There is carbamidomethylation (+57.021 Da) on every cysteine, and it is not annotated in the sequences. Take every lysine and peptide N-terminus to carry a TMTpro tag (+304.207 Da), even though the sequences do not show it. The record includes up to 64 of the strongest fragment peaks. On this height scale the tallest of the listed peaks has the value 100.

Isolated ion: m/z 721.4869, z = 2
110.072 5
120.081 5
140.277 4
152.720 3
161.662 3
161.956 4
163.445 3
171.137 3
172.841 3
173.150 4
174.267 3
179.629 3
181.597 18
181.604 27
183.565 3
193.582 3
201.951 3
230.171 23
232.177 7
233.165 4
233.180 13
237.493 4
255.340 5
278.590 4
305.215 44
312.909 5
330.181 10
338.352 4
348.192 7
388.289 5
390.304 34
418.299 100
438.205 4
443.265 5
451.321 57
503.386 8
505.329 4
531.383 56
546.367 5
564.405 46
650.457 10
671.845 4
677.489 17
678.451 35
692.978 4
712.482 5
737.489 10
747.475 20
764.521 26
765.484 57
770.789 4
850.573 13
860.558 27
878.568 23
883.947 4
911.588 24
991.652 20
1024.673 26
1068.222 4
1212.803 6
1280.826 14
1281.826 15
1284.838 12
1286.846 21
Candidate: LLFSIIK
Confidence in the match: 0.35
Close rivals: ILFSILK [0.30]; IIFSILK [0.30]
Mass alone cannot separate the I and L versions.
Neutral mass: 1440.959 Da
Marked peaks (top candidate): 120.081 is immonium F | 305.215 is intact tag | 330.181 is int. LFS-H2O | 348.192 is int. LFS | 390.304 is a1 | 418.299 is b1 | 451.321 is y1 | 503.386 is a2 | 531.383 is b2 | 564.405 is y2 | 650.457 is a3 | 677.489 is y3 | 678.451 is b3 | 712.482 is precursor-H2O++ | 737.489 is a4 | 747.475 is b4-H2O | 764.521 is y4 | 765.484 is b4 | 850.573 is a5 | 860.558 is b5-H2O | 878.568 is b5 | 911.588 is y5 | 991.652 is b6 | 1024.673 is y6

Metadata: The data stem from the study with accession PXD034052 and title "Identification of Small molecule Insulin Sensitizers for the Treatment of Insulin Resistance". Source organism: Mus musculus. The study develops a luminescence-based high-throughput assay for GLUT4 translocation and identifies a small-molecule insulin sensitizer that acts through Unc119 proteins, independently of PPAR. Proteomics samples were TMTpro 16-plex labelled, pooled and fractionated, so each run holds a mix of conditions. Sample conditions: multiplex: pooled TMTpro-16plex channels of mixed experimental conditions. Proteolysis: trypsin. How were the spectra acquired? On Orbitrap Eclipse, using HCD.